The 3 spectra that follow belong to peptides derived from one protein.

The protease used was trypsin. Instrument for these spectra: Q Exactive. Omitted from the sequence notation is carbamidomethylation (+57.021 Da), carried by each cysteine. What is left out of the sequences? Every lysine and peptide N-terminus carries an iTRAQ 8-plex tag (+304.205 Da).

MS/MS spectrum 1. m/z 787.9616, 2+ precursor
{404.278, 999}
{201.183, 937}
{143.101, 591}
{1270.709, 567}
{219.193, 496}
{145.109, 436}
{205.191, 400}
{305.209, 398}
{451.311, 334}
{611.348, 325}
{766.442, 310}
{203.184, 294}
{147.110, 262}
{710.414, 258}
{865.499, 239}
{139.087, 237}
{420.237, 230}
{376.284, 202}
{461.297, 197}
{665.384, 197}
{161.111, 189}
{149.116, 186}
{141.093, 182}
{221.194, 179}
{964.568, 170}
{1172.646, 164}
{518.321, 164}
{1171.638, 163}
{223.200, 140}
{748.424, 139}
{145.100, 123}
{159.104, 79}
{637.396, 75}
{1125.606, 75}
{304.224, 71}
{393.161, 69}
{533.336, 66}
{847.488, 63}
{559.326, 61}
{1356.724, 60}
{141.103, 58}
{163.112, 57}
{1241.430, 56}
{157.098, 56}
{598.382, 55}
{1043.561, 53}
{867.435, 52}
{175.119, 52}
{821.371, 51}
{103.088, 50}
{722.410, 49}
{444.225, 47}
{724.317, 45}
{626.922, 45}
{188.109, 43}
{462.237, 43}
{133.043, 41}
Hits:
* VGGFTVVCK (prob. 99%)
Marked peaks: 133.043 is imm. C(cam) | 305.209 is cleaved tag | 376.284 is a1 | 404.278 is b1 | 451.311 is y1 | 461.297 is b2 | 518.321 is b3 | 611.348 is y2 | 637.396 is a4 | 665.384 is b4 | 710.414 is y3 | 748.424 is b5-H2O | 766.442 is b5 | 847.488 is b6-H2O | 865.499 is b6 | 964.568 is b7 | 1171.638 is y8 | 1172.646 is y8 M+1

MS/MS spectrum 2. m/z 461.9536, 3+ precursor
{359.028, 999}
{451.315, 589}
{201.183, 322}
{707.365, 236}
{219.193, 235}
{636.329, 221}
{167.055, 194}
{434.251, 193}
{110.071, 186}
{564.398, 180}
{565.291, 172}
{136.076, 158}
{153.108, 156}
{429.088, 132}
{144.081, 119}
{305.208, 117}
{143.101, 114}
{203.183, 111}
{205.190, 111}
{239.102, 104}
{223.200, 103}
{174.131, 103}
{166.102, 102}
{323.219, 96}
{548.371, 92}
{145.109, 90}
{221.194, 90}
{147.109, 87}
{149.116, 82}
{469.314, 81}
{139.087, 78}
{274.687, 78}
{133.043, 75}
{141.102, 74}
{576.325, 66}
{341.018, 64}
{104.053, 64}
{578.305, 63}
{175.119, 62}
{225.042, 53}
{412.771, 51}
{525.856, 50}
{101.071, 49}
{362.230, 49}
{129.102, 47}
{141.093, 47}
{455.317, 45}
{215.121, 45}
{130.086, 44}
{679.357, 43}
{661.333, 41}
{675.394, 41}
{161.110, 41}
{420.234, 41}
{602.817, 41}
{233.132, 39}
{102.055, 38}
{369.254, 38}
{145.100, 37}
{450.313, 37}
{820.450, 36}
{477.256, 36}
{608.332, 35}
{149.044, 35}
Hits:
* EMAALIK (prob. 99%)
Marked peaks: 102.055 is imm. E | 104.053 is imm. M | 434.251 is b1 | 451.315 is y1 | 564.398 is y2 | 565.291 is b2 | 608.332 is a3 | 636.329 is b3 | 707.365 is b4 | 820.450 is b5

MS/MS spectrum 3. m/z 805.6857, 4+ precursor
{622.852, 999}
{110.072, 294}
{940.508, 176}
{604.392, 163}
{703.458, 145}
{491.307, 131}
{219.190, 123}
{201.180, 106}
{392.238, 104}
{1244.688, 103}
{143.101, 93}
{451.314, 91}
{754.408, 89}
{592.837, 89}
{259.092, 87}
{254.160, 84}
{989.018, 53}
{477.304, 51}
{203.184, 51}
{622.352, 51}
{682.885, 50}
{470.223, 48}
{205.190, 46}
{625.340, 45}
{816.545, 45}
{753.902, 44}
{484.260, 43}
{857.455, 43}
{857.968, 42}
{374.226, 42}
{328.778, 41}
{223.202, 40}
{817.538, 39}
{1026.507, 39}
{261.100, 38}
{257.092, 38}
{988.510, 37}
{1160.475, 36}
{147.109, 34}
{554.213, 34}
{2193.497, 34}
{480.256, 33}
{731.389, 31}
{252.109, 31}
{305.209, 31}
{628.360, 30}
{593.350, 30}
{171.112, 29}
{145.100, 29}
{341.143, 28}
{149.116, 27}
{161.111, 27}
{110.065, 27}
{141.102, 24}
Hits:
* SVIVLHACAHNPTGVDPRPEQWK (prob. 99%)
Marked peaks: 110.072 is imm. H | 252.109 is internal HN | 254.160 is internal PR | 305.209 is cleaved tag | 392.238 is b1 | 451.314 is y1 | 470.223 is internal PTGVD | 477.304 is b6++ | 491.307 is b2 | 592.837 is b8++ | 604.392 is b3 | 622.852 is y7++ | 628.360 is b9++ | 703.458 is b4 | 753.902 is b11++ | 816.545 is b5 | 857.455 is y12++ | 988.510 is b16++ | 989.018 is b16++ M+1 | 1244.688 is y7

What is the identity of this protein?
Aspartate aminotransferase (GOT2, A0A7R5U4W7).

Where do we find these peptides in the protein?
SVIVLHACAHNPTGVDPRPEQWK (154-176), EMAALIK (177-183), VGGFTVVCK (237-245).

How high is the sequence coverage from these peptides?
12% of the protein: 39 of 335 residues.